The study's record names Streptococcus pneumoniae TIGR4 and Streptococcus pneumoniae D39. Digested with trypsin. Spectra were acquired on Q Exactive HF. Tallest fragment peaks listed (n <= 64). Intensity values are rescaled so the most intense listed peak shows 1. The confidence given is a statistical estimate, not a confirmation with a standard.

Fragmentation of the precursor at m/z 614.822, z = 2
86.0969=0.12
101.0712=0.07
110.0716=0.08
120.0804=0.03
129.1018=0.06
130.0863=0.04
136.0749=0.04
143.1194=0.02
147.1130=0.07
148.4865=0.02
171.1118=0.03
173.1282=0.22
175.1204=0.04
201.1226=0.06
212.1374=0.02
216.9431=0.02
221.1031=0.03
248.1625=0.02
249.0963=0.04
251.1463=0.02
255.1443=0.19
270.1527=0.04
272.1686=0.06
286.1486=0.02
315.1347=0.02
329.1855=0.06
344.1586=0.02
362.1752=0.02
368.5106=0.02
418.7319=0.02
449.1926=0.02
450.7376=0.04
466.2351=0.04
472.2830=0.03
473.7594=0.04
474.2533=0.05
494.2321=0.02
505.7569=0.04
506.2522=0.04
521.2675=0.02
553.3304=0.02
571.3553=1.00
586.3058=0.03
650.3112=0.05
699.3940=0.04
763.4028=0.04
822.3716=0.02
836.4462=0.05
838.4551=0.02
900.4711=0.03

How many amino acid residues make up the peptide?
Peptide length = 10 residues.

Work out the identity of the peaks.
y1 at 147.1130 | y4 at 521.2675 | y5 at 650.3112 | y6 at 763.4028 | y7 at 900.4711 | y7^2 at 450.7376 | b2 at 201.1226 | b3 at 329.1855 | b4 at 466.2351 | y1-H2O at 129.1018 | y1-NH3 at 130.0863 | y7-CH4SO^2 at 418.7319 | y8-H2O^2 at 505.7569 | y8-NH3^2 at 506.2522 | a2 at 173.1282 | immonium L/I at 86.0969 | immonium Q at 101.0712 | immonium H at 110.0716

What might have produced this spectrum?
SIQHIENM(ox)LK
Estimated probability: 0.99
Lower-ranked matches: -

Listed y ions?
y1, y4, y5, y6 and y7.